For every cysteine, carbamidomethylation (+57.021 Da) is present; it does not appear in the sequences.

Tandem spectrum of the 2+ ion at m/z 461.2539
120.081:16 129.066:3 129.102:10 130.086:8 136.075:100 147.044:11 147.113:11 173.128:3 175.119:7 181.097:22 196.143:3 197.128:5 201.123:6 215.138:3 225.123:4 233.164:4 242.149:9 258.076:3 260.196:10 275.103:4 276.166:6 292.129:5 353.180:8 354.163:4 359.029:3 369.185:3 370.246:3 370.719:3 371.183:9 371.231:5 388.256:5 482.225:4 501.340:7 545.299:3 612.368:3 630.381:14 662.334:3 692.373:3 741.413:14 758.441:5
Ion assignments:
147.113  y1
260.196  y2
388.256  y3
501.340  y4
630.381  y5
758.441  y6
292.129  b2
129.102  y1-18
130.086  y1-17
370.246  y3-18
371.231  y3-17
612.368  y5-18
741.413  y6-17
370.719  y6-18(2+)
275.103  b2-17
242.149  int. LQ
136.075  Y immonium
Rank 1: YQELQLK 99%
Theoretical neutral mass: 920.4967 Da
Precursor error: -3.8 ppm
Bonds covered: 6 of 6
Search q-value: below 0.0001
Species: Mus musculus
Neutral mass: 920.493 Da

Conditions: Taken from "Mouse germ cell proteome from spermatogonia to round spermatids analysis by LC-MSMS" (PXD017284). This one is from Mus musculus. Sample details: material: male germ cells; time: round spermatids; fraction: fraction 1. Digestion protease: trypsin. The fragmentation method was HCD, and the measurements were made on Q Exactive HF.